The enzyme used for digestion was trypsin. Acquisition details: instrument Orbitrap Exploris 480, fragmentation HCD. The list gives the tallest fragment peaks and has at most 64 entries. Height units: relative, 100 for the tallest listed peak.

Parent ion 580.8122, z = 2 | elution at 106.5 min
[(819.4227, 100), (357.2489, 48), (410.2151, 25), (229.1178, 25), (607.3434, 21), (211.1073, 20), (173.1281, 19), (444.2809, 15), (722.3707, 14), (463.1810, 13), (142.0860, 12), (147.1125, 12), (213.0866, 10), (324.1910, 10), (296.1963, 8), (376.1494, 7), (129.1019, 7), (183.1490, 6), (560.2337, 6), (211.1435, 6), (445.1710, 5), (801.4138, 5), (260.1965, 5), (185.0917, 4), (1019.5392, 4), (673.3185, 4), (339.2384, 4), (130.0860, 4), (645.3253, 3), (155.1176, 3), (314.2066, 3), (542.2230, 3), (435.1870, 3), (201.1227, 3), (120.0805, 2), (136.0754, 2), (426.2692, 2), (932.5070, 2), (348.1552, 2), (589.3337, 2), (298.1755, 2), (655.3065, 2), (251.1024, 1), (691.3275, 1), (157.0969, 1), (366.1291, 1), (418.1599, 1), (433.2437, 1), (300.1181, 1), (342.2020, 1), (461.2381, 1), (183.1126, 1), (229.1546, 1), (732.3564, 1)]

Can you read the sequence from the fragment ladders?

The 2+ precursor at m/z 580.8122 corresponds to a neutral mass of 1159.610 Da.

Series: y; read from: C-terminus; start: water plus a proton (19.018):
y1 147.1125: +128.0947 = K
y2 260.1965: +113.0840 = L/I
y3 357.2489: +97.0524 = P
y4 444.2809: +87.0320 = S
y5 607.3434: +163.0625 = Y
y6 722.3707: +115.0273 = D
y7 819.4227: +97.0520 = P
y8 932.5070: +113.0843 = L/I
y9 1019.5392: +87.0322 = S
What is left from the last y ion to MH+: 141.08 = V with the terminal +42.01

Stepping through the b ions from the N-terminus, beginning from a proton (1.007):
b1 142.0860: +141.0787 = V with the terminal +42.01
b2 229.1178: +87.0318 = S
b3 342.2020: +113.0842 = L/I

The matched peptide is (+42.01)-VSIPDYSPLK, calculated mass 1159.612 Da. Telling L from I takes more than these masses.

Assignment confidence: firm
Marked peaks: 147.1125 is y1 | 260.1965 is y2 | 357.2489 is y3 | 444.2809 is y4 | 607.3434 is y5 | 722.3707 is y6 | 819.4227 is y7 | 410.2151 is y7²⁺ | 932.5070 is y8 | 1019.5392 is y9 | 142.0860 is b1 | 229.1178 is b2 | 342.2020 is b3 | 129.1019 is y1-H2O | 130.0860 is y1-NH3 | 339.2384 is y3-H2O | 426.2692 is y4-H2O | 589.3337 is y5-H2O | 801.4138 is y7-H2O | 211.1073 is b2-H2O | 324.1910 is b3-H2O | 201.1227 is a2 | 314.2066 is a3 | 157.0969 is internal SP-CO | 183.1490 is internal IP-CO | 185.0917 is internal SP | 211.1435 is internal IP | 213.0866 is internal PD | 251.1024 is internal YS | 298.1755 is internal SIP | 348.1552 is internal YSP | 366.1291 is internal DYS | 376.1494 is internal PDY | 461.2381 is internal YSPL | 463.1810 is internal PDYS | 560.2337 is internal PDYSP | 673.3185 is internal PDYSPL | 136.0754 is immonium Y